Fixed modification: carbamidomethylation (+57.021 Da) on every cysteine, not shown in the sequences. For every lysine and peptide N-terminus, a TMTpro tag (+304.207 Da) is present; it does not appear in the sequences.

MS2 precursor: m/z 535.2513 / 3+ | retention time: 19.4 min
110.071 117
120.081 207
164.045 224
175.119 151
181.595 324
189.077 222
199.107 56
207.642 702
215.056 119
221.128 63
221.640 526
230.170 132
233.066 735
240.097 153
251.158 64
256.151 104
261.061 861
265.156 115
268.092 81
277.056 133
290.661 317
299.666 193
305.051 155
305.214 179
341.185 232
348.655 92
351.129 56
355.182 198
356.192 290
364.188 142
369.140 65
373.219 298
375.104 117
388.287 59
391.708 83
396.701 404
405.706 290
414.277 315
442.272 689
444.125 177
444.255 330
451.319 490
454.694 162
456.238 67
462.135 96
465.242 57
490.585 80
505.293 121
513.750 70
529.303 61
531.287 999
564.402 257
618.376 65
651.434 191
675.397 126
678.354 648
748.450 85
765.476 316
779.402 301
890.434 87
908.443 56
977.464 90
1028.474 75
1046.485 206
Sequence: HSS(ph)ETFSAPTR - near certain, 99%
Formula: C59[13C]7H104N17[15N]2O25P
Theoretical neutral mass: 1602.7364 Da
Bonds covered: 9 of 10
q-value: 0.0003
Protein: Insulin receptor substrate 1 (Irs1, P35569)
Location: 1095-1105
Species: Mus musculus
Residues the ladder does not order: P9-T10
Ions assigned: imm H = 110.07, imm F = 120.08, y1 = 175.12, int(PT) = 199.11, b1^2 = 221.64, b2-H2O^2 = 256.15, b2^2 = 265.16, b3-H3PO4^2 = 299.67, tag ion = 305.21, b3^2 = 348.66, y3-NH3 = 356.19, b4-H3PO4^2 = 364.19, y3 = 373.22, a1 = 414.28, b1 = 442.27, y4 = 444.26, b5-H2O^2 = 454.69, b2 = 529.30, y5 = 531.29, y6 = 678.35, y7 = 779.40, y8-H2O = 890.43, y8 = 908.44, y9-H3PO4 = 977.46

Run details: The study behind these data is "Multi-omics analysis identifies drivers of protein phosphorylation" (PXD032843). The material is from Mus musculus. Urea lysis, reduction/alkylation, Lys-C/trypsin digestion, TMT16plex (heart, kidney) or TMT11plex (liver) labelling with pooled reference channel, Fe-NTA phosphopeptide enrichment; nanoLC on Orbitrap Eclipse/Lumos, SPS-MS3, FAIMS. Experimental condition: strain: Collaborative Cross strains (mixed in multiplex); material: heart; treatment: fasted 6 hours; extract: Fe-NTA phosphopeptide enrichment; multiplexed samples: male and female mice of 58 Collaborative Cross strains plus pooled reference. Proteins were proteolysed with trypsin. For these spectra the fragmentation method was HCD.